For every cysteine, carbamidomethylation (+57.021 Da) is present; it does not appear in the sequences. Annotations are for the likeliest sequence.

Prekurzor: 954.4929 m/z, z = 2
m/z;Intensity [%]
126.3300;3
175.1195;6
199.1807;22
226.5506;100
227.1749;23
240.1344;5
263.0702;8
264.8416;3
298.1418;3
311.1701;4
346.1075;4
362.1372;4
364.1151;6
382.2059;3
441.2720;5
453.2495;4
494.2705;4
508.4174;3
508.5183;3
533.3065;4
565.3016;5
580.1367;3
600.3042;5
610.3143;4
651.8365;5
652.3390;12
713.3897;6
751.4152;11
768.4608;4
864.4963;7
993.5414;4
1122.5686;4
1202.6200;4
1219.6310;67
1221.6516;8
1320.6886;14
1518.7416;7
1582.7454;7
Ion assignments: 175.1195 -> y1; 494.2705 -> y4; 565.3016 -> y5; 652.3390 -> y6; 751.4152 -> y7; 864.4963 -> y8; 993.5414 -> y9; 1122.5686 -> y10; 1219.6310 -> y11; 610.3143 -> y11^2; 1320.6886 -> y12; 1582.7454 -> y14; 227.1749 -> b2; 441.2720 -> b4; 1202.6200 -> y11-NH3; 651.8365 -> y12-H2O^2; 1518.7416 -> y14-CH4SO; 199.1807 -> a2; 263.0702 -> internal-DM(ox); 346.1075 -> internal-DM(ox)T-H2O; 362.1372 -> internal-VDM(ox); 364.1151 -> internal-DM(ox)T
Suggested sequence: LIVDM(ox)TPEELVSATAFR
Assignment confidence: 98%
Modified residues: oxidation on M5
Formula: C84H138N20O28S
Monoisotopic mass: 1906.9710 Da
Precursor mass error: +0.1 ppm
Bonds covered: 13 of 16
Source protein: L-fuconate dehydratase (FOMPIDRAFT_1056027, S8DII5)
Residues: 134-150
Measured neutral mass: 1906.971 Da

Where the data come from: Taxon: Fomitopsis pinicola. The proteins were cleaved with trypsin. Source instrument: Orbitrap Exploris 480.